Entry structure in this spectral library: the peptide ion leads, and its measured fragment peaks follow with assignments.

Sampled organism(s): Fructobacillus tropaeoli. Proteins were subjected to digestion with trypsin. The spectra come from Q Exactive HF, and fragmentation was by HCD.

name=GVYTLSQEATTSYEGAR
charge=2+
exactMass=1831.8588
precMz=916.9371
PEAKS
136.076 | 100 Imm-Y
403.197 | 45 b4-H2O
421.208 | 30 b4
303.177 | 29 y3
247.107 | 28 internal YT-H2O
320.160 | 27 b3
265.118 | 26 internal YT
213.337 | 23
86.097 | 21 Imm-L/I
213.308 | 19
516.281 | 19 b5-H2O
237.123 | 18 internal YT-CO
129.103 | 17 a2
175.118 | 15 y1
157.097 | 15 b2
353.218 | 13
432.216 | 13 y4
72.081 | 13 Imm-V
213.289 | 13
303.736 | 12
682.313 | 12 y6
187.143 | 10 internal TL-CO
360.191 | 8
376.185 | 8
215.139 | 8 internal TL
488.285 | 7
388.222 | 7
471.261 | 7
595.282 | 7 y5
216.097 | 7 internal SQ
101.071 | 7 Imm-Q
325.222 | 7
225.159 | 6
783.356 | 6 y7
371.228 | 6
417.211 | 6
506.296 | 6
440.250 | 5
258.144 | 5
393.212 | 5 a4
How sure: 99%

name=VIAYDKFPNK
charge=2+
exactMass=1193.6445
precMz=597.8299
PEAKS
185.165 | 100 a2
86.097 | 98 Imm-L/I
72.081 | 50 Imm-V
213.160 | 41 b2
136.076 | 28 Imm-Y
358.208 | 26 y3
129.102 | 18 y1-H2O
303.733 | 13
625.296 | 12
207.113 | 11 internal AY-CO
84.081 | 11 Imm-K-NH3
284.197 | 11 b3
147.113 | 9 y1
244.128 | 8 y2-NH3
505.277 | 8 y4
261.156 | 7 y2
70.066 | 6 Imm-P
180.101 | 6
607.285 | 6
235.107 | 6 internal AY
185.128 | 5 internal IA
158.092 | 5
120.081 | 5 Imm-F
130.086 | 5 y1-NH3
478.229 | 5 internal AYDK
212.102 | 5 internal PN
157.133 | 4 internal IA-CO
186.087 | 4
201.086 | 4
633.373 | 4 y5
243.108 | 4
226.118 | 4
110.071 | 3
350.133 | 3 internal AYD
391.196 | 3 internal DKF
714.593 | 3
340.197 | 3 y3-H2O
173.093 | 3
341.183 | 3 y3-NH3
261.127 | 3
How sure: 99%

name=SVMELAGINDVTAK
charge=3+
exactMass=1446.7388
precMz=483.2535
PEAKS
86.097 | 100 Imm-L/I
159.113 | 39 a2
72.081 | 23 Imm-V
261.090 | 18 internal ME
647.335 | 12 y6
319.197 | 12 y3
104.053 | 11 Imm-M
187.107 | 11 b2
143.118 | 10 internal GI-CO
129.102 | 10 y1-H2O
147.113 | 10 y1
87.056 | 9 Imm-N
218.150 | 8 y2
84.081 | 7 Imm-K-NH3
233.095 | 6 internal ME-CO
421.255 | 6
418.266 | 6 y4
230.076 | 6 internal ND
374.174 | 6 internal MEL
69.070 | 6
120.081 | 5
288.082 | 5
130.086 | 5 y1-NH3
447.189 | 5 b4
607.338 | 5
88.040 | 4 Imm-D
70.066 | 4
533.292 | 4 y5
110.072 | 4
56.050 | 4
173.056 | 4
159.091 | 4
136.075 | 4
329.146 | 3 internal NDV
145.061 | 3
303.716 | 3
171.113 | 3 internal GI
114.091 | 3
318.149 | 3 b3
60.045 | 3 a1
How sure: 99%

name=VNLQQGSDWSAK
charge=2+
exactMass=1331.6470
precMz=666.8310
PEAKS
72.081 | 100 Imm-V
214.119 | 96 b2
86.097 | 41 Imm-L/I
327.203 | 22 b3
129.102 | 20 y1-H2O
197.092 | 16 b2-NH3
242.150 | 15 internal LQ
84.081 | 15 Imm-K-NH3
305.182 | 15 y3
491.261 | 14 y4
101.071 | 12 Imm-Q
200.139 | 11 y2-H2O
213.233 | 11
147.113 | 11 y1
750.341 | 10 y7
218.150 | 9 y2
169.097 | 9
186.124 | 9 a2
56.050 | 8
212.139 | 8
228.134 | 7 internal NL
131.118 | 7
282.181 | 7
687.411 | 6
276.137 | 6
55.055 | 6
344.229 | 6
356.195 | 6 internal NLQ
213.208 | 6
159.091 | 6 Imm-W
175.119 | 6
257.124 | 5 internal QQ
391.164 | 4
303.742 | 4
574.328 | 4
84.045 | 4 Imm-Q-NH3
88.040 | 4 Imm-D
438.233 | 4 b4-NH3
225.123 | 4
475.265 | 4
How sure: 99%